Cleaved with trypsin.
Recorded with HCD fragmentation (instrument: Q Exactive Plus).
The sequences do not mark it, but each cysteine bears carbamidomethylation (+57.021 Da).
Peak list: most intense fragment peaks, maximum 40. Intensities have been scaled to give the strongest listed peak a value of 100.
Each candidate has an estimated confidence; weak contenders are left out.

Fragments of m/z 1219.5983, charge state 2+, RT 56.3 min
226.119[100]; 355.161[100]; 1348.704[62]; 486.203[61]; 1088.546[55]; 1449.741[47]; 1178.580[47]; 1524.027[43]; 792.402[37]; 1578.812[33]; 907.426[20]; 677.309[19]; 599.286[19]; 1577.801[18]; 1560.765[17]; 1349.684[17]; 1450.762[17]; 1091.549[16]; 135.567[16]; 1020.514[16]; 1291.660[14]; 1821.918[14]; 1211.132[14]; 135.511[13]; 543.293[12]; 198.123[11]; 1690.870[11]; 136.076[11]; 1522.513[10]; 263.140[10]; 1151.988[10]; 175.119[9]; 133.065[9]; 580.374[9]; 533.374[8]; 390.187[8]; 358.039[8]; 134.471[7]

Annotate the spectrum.
226.12 [int. PQ], 355.16 [int. PQE], 1348.70 [y13], 486.20 [int. PQEM], 1088.55 [y20++], 1449.74 [y14], 1178.58 [y11], 792.40 [y7], 1578.81 [y15 isotope], 907.43 [y8], 599.29 [b5-H2O], 1577.80 [y15], 1560.77 [y15-NH3], 1091.55 [y10], 1020.51 [y9], 1291.66 [y12], 1821.92 [y17], 543.29 [y5-NH3], 198.12 [int. PQ-CO], 1690.87 [y16], 136.08 [immonium Y], 263.14 [b2], 175.12 [y1]

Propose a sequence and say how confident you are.
VYPQEMIQTGISAIDTMNSIAR
Estimated confidence: 90%

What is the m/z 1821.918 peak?
m/z 1821.918 is y17: the last 17 residues (MIQTGISAIDTMNSIAR), charge 1+.

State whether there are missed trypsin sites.
No, none.

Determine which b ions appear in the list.
b2.

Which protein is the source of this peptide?
V-type proton ATPase subunit B (vatB, Q76NU1), residues 140 to 161.